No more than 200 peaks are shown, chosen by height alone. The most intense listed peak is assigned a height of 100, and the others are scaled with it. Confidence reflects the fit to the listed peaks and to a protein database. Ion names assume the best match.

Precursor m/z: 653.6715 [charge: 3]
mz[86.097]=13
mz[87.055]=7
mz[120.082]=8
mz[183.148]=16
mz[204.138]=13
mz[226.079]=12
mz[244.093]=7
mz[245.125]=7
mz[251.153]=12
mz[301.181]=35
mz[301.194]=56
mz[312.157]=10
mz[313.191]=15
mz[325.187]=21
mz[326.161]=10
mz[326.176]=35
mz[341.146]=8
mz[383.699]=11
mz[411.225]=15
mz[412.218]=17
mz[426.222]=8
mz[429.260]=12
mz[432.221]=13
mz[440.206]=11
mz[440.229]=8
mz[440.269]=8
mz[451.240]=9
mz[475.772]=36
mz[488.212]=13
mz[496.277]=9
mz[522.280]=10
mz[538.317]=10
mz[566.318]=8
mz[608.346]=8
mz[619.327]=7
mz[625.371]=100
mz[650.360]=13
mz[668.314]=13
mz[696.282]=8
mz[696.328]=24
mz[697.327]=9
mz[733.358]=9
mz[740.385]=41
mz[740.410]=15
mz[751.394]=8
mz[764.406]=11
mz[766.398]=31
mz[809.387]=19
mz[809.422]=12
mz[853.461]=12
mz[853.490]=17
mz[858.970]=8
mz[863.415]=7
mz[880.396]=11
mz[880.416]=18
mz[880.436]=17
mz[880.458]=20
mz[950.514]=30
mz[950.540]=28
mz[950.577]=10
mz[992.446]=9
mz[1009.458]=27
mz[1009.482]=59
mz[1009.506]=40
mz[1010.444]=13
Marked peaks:
204.138,y2
301.194,y3
625.371,y6
313.191,y6++
740.385,y7
853.490,y8
950.540,y9
475.772,y9++
244.093,b2
341.146,b3
488.212,b4
809.387,b7
880.436,b8
1009.482,b9
412.218,y4-NH3
608.346,y6-NH3
226.079,b2-H2O
863.415,b8-NH3
992.446,b9-NH3
312.157,int DPV
325.187,int PVQ
411.225,int LAEP
86.097,L/I immonium
87.055,N immonium
120.082,F immonium
Likeliest peptide: (ac)-SNPFAHLAEPLDPVQPGK - 0.99
Modifications: acetylation on the N-terminus
Precursor error: +1.5 ppm
Cleavages seen: 11 of 17
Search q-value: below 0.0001
Source protein: Cytoplasmic aconitate hydratase (ACO1, P21399)
Residues whose order the peaks leave open: S1-N2, A5-L7, P13-Q15, G17-K18

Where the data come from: The sample material stems from Homo sapiens. The digesting enzyme was trypsin. Analysis was carried out on TripleTOF 5600.